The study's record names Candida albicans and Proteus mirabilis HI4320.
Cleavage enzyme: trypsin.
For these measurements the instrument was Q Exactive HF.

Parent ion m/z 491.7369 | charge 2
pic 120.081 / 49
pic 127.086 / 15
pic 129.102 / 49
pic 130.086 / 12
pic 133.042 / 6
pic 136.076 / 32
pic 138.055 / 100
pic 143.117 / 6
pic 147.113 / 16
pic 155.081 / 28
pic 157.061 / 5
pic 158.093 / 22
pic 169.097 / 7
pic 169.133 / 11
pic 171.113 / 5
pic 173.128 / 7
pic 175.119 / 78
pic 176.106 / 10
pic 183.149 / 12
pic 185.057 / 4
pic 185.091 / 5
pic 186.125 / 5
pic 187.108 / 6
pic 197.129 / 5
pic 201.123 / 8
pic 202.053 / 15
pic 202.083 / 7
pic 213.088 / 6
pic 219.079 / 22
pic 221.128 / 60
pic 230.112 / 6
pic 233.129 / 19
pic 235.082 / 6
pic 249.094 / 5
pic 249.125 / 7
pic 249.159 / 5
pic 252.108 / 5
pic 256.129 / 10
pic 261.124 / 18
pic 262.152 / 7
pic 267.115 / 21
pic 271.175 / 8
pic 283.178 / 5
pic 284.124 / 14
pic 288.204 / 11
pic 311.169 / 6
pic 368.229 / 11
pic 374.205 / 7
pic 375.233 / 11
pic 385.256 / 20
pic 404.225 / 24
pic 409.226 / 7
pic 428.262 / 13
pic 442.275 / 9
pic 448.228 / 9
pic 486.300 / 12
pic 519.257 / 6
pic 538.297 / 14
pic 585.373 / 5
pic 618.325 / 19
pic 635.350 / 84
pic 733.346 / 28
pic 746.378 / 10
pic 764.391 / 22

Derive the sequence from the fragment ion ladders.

Precursor m/z = 491.7369, charge = 2+, neutral mass = 981.459 Da.

y ladder from the C-terminus, baseline water + proton = 19.018:
y1 175.119: +156.101 = R
y2 262.152: +87.033 = S
y3 375.233: +113.081 = L/I
y4 538.297: +163.064 = Y
y5 635.350: +97.053 = P
y6 764.391: +129.041 = E
Gap between the last y ion and the whole peptide (MH+): 218.08 = possibly A + M(+15.99), or M + S

Reading, N- to C-terminus: (218.08 Da)EPYLSR (unresolved stretches are given as masses). L stands for leucine or isoleucine, which have the same mass.

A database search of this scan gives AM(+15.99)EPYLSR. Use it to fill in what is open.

- AM(+15.99): calculated 218.073, observed 218.08
Peptide mass: 981.459 Da (calculated).

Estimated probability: 0.99
Fragment annotation: 136.076 imm. Y | 155.081 b2-CH4SO | 158.093 y1-NH3 | 175.119 y1 | 219.079 b2 | 262.152 y2 | 284.124 b3-CH4SO | 374.205 internal PYL | 375.233 y3 | 538.297 y4 | 618.325 y5-NH3 | 635.350 y5 | 746.378 y6-H2O | 764.391 y6